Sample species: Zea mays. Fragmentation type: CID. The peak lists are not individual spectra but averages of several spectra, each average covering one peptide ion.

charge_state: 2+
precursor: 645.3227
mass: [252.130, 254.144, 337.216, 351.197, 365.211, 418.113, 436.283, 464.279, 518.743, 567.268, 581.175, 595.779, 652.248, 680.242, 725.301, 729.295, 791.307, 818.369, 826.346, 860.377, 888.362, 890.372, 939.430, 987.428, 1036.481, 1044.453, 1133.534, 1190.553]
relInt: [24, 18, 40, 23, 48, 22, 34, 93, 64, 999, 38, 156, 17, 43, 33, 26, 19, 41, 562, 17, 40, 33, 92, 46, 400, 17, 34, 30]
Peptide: VGPPLPC[+57.0215]C[+57.0215]YVK
ID confidence: 99%
Alternatives: -
Modifications: carbamidomethylation on C7 and carbamidomethylation on C8; Formula: C58H92N14O15S2; Calculated mass: 1288.6308 Da; Order taken from the database: C7-Y9, V10-K11
Interpreted peaks: 729.295 y5+; 826.346 y6+; 939.430 y7+; 1036.481 y8+; 518.743 y8++; 1133.534 y9+; 567.268 y9++; 1190.553 y10+; 595.779 y10++; 254.144 b3+; 351.197 b4+; 464.279 b5+; 1044.453 b9+; 436.283 a5+; 252.130 internal GPP; 365.211 internal GPPL; 418.113 internal PC[+57.0215]C[+57.0215]; 581.175 internal PC[+57.0215]C[+57.0215]Y; 680.242 internal PC[+57.0215]C[+57.0215]YV; 725.301 internal PPLPC[+57.0215]C[+57.0215]; 791.307 internal PLPC[+57.0215]C[+57.0215]Y